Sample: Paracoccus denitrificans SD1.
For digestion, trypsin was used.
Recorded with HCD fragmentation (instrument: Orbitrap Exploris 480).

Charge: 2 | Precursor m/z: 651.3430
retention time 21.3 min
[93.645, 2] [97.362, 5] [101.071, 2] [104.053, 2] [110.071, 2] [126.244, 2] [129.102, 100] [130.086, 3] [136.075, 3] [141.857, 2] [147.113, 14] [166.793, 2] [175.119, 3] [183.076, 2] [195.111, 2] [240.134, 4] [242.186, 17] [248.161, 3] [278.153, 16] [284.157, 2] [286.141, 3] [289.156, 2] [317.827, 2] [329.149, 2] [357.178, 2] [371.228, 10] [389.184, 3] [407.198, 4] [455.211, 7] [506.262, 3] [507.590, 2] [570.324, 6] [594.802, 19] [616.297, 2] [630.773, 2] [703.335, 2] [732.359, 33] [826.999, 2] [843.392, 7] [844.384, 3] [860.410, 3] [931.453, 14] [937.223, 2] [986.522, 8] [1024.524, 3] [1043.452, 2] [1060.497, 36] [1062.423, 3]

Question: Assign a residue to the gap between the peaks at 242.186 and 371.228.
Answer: The observed gap, 129.042, agrees with the residue mass of glutamate (E), 129.043.

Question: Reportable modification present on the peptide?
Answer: No.

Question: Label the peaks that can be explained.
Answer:
m/z 147.11: y1 +K
m/z 278.15: y2 +M
m/z 407.20: y3 +E
m/z 506.26: y4 +V
m/z 732.36: y6 +PE
m/z 860.41: y7 +Q
m/z 931.45: y8 +A
m/z 1060.50: y9 +E
m/z 594.80: y10^2 +K
m/z 242.19: b2 +LK
m/z 371.23: b3 +E
m/z 570.32: b5 +AQ
m/z 1024.52: b9
m/z 129.10: y1-H2O
m/z 130.09: y1-NH3
m/z 389.18: y3-H2O
m/z 843.39: y7-NH3
m/z 455.21: internal-PEVE
m/z 101.07: imm(Q)
m/z 104.05: imm(M)

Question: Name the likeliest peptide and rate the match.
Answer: {"LKEAQPEVEMK": "high, 99%"}

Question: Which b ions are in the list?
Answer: b2, b3, b5 and b9.

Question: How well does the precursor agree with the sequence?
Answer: The calculated m/z comes out at 651.3421, for an error of +1.4 ppm.

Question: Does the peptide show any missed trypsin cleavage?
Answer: Uncut after K2; total 1.